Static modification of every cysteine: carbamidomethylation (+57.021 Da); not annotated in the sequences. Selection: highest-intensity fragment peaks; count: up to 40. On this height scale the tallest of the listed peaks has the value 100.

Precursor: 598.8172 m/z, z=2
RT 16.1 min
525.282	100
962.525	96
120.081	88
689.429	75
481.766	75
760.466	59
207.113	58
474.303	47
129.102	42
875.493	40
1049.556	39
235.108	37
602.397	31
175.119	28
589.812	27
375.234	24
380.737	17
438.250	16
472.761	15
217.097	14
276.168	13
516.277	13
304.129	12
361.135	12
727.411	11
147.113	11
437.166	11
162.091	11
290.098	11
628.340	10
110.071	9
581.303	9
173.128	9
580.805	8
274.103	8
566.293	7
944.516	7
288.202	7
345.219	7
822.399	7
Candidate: FSSDASKVVTR
Posterior probability: 99%
Chemical formula: C51H85N15O18 | Monoisotopic mass: 1195.6197 Da | Share of listed intensity explained: 88% | Backbone bonds with an ion: 10 of 10 | Species: Homo sapiens | Stretches of unproven order: none
Fragment ions: y10++ at 525.282; y9 at 962.525; immonium F at 120.081; y6 at 689.429; y9++ at 481.766; y7 at 760.466; a2 at 207.113; y4 at 474.303; y8 at 875.493; y10 at 1049.556; b2 at 235.108; y5 at 602.397; y1 at 175.119; p-H2O++ at 589.812; y3 at 375.234; y7++ at 380.737; y8++ at 438.250; y9-H2O++ at 472.761; b2-H2O at 217.097; y2 at 276.168; y10-H2O++ at 516.277; b3-H2O at 304.129; int. SSDA at 361.135; b4 at 437.166; int. SSD at 290.098; int. SDA at 274.103; y9-H2O at 944.516; y6++ at 345.219; b8 at 822.399

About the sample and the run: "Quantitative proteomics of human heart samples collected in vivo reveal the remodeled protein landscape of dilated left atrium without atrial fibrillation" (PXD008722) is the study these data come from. Derived from Homo sapiens. The sample: material: right atrium biopsy; clinical group: mitral valve regurgitation; fraction: 8. Digestion enzyme: trypsin. These are HCD spectra acquired on Q Exactive.